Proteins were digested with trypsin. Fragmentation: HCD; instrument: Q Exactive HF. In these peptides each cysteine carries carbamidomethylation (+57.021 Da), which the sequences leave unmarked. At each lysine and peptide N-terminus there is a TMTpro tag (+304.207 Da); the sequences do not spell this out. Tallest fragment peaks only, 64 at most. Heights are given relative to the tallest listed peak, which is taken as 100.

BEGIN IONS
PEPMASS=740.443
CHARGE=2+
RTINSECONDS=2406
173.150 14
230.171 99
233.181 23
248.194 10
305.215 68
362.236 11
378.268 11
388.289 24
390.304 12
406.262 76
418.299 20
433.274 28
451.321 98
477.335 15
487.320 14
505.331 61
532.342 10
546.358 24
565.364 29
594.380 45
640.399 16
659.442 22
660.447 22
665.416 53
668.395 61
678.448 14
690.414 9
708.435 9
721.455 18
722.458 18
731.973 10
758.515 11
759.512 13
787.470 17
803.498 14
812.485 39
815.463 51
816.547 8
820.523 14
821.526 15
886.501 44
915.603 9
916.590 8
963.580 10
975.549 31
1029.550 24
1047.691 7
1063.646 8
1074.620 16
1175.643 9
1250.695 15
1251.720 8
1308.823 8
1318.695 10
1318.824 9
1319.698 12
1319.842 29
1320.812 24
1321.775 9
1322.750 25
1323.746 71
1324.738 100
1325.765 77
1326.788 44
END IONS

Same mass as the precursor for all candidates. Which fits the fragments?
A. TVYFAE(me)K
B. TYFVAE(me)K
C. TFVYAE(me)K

A - TVYFAE(me)K. Matched ions (b and y): 12 for A, 8 for B and 8 for C.

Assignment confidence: 90%
Annotation:
y1	451.321
b1	406.262
tag ion	305.215
b2	505.331
b3	668.395
y3	665.416
b4	815.463
y2	594.380
b5	886.501
y4	812.485
y5	975.549
b6	1029.550
a4	787.470
a3	640.399
y6	1074.620
a2	477.335
b2-H2O	487.320
a1	378.268